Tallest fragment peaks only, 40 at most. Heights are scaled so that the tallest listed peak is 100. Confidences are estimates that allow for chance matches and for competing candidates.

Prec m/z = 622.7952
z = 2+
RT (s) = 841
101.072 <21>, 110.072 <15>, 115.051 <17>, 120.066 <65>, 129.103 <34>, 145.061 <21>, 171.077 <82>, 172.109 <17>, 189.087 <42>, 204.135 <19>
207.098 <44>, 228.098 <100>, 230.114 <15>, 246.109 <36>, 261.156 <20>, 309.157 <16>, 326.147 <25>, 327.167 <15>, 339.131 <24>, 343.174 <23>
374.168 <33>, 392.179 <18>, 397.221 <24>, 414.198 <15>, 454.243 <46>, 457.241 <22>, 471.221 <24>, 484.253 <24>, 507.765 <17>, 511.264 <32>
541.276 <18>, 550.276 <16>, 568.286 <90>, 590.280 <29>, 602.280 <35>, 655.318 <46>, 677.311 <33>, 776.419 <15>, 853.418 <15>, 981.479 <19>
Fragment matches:
y1 +T 120.066
y2 +S 207.098
y4 +QG 392.179
y6 +PT 590.280
y7 +S 677.311
b2 +GG 115.051
b5 +GPG 326.147
b6 +K(gg) 568.286
b7 +S 655.318
b9 +PT 853.418
b10 +Q 981.479
y2-H2O 189.087
y3-H2O 246.109
y4-H2O 374.168
b6-H2O 550.276
internal-GS 145.061
internal-TQ 230.114
internal-PTQ-H2O 309.157
internal-PTQ 327.167
internal-PGK(gg) 397.221
internal-SPTQ 414.198
internal-GPGK(gg) 454.243
internal-PTQGS 471.221
internal-PGK(gg)S 484.253
immonium Q 101.072
Assignment: GGGPGK(gg)SPTQGST, 99%
Mods: a diglycine remnant of ubiquitin on K6
Backbone bonds with an ion: 8 of 12
From protein: Mitotic-spindle organizing protein 2A (MZT2A, Q6P582)
Protein positions: 146-158
Taxon: Homo sapiens
Residues the ladder does not order: G3-G5, P8-T9

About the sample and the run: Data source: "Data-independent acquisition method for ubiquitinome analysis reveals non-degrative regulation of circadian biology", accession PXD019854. The biological material was derived from Homo sapiens. The sample: strain: U2OS; material: cells; treatment: MG132 (proteasome inhibitor); dose: 10 µM; time: 4 h; medium: DMEM with 10% fetal bovine serum; extract: diGly (K-ε-GG) antibody enrichment; fraction: pool P2. The digesting enzyme was trypsin. Acquisition details: instrument Q Exactive, fragmentation HCD.